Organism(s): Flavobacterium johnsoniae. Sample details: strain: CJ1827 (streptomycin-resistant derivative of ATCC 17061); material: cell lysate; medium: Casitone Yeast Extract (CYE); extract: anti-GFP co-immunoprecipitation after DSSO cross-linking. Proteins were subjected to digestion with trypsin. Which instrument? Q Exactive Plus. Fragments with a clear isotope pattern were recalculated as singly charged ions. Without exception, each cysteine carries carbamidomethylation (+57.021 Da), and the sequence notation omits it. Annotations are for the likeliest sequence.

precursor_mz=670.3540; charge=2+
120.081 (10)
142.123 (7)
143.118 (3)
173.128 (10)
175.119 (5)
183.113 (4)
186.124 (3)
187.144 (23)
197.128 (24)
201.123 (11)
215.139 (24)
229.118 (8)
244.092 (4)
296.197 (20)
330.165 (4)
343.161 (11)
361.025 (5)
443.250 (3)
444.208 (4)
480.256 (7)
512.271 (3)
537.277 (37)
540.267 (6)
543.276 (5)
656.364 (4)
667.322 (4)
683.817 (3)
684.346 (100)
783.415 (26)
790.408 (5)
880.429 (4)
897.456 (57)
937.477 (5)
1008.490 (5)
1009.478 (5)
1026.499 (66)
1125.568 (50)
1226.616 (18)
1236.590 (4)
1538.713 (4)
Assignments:
y6 684.346
y9 1026.499
y8 897.456
y10 1125.568
y5 537.277
y7 783.415
b2-18 197.128
b2 215.139
a2 187.144
b3-18 296.197
y11 1226.616
int. TV 201.123
int. VEN 343.161
F immonium 120.081
int. TV-28 173.128
int. VE 229.118
y4 480.256
b5-17 540.267
y9-18 1008.490
y9-17 1009.478
y1 175.119
int. TV-18 183.113
b6 656.364
int. TVEN 444.208
int. TVE 330.165
int. EN 244.092
y6-17 667.322
y8-17 880.429
b4 443.250
Rank 1: ITVENVFGGTFR 0.99
Monoisotopic mass: 1338.6932 Da; Precursor mass error: +0.2 ppm; Species: Flavobacterium johnsoniae; Stretches of unproven order: G9-F11